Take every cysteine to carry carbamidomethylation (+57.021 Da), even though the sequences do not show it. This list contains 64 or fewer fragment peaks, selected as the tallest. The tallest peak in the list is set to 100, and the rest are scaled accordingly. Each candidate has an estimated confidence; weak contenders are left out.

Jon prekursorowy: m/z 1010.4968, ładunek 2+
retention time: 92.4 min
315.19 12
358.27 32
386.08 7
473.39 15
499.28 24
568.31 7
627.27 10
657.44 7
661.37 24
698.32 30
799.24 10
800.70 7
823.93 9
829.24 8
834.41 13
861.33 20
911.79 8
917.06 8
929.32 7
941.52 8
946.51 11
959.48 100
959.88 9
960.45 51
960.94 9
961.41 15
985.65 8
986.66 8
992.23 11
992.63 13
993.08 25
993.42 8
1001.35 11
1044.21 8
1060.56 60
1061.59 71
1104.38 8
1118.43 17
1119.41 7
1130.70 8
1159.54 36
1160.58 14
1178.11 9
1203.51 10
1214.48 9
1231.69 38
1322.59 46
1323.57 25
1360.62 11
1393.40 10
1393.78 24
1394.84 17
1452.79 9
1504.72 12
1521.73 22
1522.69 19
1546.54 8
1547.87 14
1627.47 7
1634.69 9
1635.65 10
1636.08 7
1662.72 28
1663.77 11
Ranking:
* DQAALQAYVTGLQTSDPNK (99%)
PTMs: none
Molecular formula: C86H138N24O32
Intensity explained: 67%
Source protein: UV excision repair protein RAD23 (AB1Y20_000544, A0AB34K5L8)
Protein's organism: Prymnesium parvum
Stretches of unproven order: D1-A3, T14-S15, P17-K19
Labelled peaks: 315.19 b3+, 358.27 y3+, 386.08 b4+, 473.39 y4+, 499.28 b5+, 627.27 b6+, 661.37 y6+, 698.32 b7+, 861.33 b8+, 941.52 y9-H2O+, 959.48 y9+, 1001.35 prec-H2O++, 1060.56 y10+, 1061.59 b10+, 1118.43 b11+, 1119.41 b11+ M+1, 1159.54 y11+, 1160.58 y11+ M+1, 1231.69 b12+, 1322.59 y12+, 1323.57 y12+ M+1, 1393.78 y13+, 1394.84 y13+ M+1, 1504.72 y14-NH3+, 1521.73 y14+, 1522.69 y14+ M+1, 1547.87 b15+, 1662.72 b16+, 1663.77 b16+ M+1

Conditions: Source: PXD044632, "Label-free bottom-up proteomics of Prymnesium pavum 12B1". Origin (species): Prymnesium parvum. Digested with trypsin. MS/MS on Orbitrap Fusion, fragmentation by CID. Fragment tolerance: 0.5 m/z.